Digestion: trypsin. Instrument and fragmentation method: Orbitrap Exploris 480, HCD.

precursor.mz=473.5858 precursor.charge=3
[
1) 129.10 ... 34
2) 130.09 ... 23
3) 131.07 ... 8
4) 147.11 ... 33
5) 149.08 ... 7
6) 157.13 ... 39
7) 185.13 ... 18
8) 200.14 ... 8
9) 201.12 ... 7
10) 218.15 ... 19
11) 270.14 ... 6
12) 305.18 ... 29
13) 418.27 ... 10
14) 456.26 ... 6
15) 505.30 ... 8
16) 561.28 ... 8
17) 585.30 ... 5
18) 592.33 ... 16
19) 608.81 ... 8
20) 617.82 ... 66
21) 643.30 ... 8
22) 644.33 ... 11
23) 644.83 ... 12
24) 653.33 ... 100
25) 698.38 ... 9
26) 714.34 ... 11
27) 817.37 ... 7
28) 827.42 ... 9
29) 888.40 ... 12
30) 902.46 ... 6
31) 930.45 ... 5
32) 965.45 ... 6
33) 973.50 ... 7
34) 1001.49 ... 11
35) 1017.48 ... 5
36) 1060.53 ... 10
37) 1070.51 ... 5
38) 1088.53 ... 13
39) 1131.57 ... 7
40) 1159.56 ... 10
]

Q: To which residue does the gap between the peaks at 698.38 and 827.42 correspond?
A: With a residue mass of 129.04, glutamate (E) matches the gap of 129.04.

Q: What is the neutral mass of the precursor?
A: 1417.736 Da, found by subtracting 1.00728 from the m/z and multiplying the difference by 3.

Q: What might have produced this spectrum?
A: LAIRDEESSLSAK, probability 99%

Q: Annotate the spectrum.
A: {"y1-18": 129.10, "y1-17": 130.09, "y1": 147.11, "a2": 157.13, "b2": 185.13, "y2-18": 200.14, "y2-17": 201.12, "y2": 218.15, "y3": 305.18, "y4": 418.27, "int(AIRD)": 456.26, "y5": 505.30, "y10^2+": 561.28, "y6": 592.33, "y11-18^2+": 608.81, "y11^2+": 617.82, "y12-18^2+": 644.33, "y12-18^2+ 13C": 644.83, "y12^2+": 653.33, "b6": 698.38, "b7": 827.42, "y9": 965.45, "a9": 973.50, "b9": 1001.49}

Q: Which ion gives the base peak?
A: The peak at m/z 653.33 comes from y12^2+, that is, the last 12 residues (AIRDEESSLSAK), charge 2+.